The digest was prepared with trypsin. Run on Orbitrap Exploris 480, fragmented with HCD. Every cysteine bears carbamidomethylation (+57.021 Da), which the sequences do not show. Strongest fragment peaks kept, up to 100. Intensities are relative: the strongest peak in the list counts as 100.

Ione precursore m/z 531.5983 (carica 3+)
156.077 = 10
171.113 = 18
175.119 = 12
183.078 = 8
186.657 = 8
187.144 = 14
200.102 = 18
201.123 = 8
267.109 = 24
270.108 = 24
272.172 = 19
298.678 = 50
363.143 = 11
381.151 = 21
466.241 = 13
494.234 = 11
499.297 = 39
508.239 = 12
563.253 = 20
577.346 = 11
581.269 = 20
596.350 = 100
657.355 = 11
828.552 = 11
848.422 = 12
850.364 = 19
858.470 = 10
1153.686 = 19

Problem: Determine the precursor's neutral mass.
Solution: Take the m/z, subtract 1.00728, multiply what remains by 3, and you get 1591.773 Da.

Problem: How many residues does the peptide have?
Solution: The peptide has 14 residues.

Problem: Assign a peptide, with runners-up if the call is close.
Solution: EHNISPGDFPNLPR
Confidence: almost certain, 99%

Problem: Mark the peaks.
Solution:
y1+ 175.12
y2+ 272.17
y4+ 499.30
y5+ 596.35
y5++ 298.68
b2+ 267.11
b3+ 381.15
b4+ 494.23
b5+ 581.27
b8+ 850.36
b3-H2O+ 363.14
b5-H2O+ 563.25
a4+ 466.24
int. IS 201.12
int. PGD 270.11

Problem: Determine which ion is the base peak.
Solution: It is y5+ at m/z 596.350: the last 5 residues (PNLPR), charge 1+.